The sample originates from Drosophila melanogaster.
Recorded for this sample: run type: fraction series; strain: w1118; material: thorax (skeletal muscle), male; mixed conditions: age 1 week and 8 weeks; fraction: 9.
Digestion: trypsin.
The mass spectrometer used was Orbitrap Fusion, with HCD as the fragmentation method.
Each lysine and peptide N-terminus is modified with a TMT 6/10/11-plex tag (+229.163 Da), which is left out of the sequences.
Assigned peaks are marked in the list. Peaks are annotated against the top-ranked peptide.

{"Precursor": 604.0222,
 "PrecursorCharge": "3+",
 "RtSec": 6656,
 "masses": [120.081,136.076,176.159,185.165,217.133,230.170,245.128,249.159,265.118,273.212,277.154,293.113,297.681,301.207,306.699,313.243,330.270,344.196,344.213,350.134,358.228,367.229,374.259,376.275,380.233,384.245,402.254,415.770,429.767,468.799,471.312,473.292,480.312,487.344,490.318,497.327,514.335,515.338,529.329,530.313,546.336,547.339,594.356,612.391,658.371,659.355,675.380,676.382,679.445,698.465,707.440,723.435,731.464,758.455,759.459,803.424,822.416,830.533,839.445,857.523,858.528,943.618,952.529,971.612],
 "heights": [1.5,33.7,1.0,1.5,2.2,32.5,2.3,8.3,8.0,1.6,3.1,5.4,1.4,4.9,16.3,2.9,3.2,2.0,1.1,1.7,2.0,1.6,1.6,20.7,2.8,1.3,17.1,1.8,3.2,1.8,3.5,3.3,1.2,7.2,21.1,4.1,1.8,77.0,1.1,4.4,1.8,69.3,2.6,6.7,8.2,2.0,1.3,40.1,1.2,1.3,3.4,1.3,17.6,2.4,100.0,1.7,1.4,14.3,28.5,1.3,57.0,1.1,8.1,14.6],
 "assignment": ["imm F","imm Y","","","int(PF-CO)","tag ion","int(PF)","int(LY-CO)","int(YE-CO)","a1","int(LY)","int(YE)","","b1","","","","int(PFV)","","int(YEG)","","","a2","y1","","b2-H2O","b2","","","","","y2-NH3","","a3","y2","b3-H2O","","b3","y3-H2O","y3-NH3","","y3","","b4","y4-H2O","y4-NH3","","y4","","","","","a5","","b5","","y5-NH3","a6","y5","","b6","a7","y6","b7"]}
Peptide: ATLPFVLYEGNK
Match confidence: 99%
Formula: C80[13C]8H138N16[15N]2O22
Calculated mass: 1809.0442 Da
Error: +0.3 ppm
Bond coverage: 11 of 11
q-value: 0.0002
Source protein: m7GpppX diphosphatase (Dcps, Q9VNH5)
Location: 295-306
Residues whose order the peaks leave open: none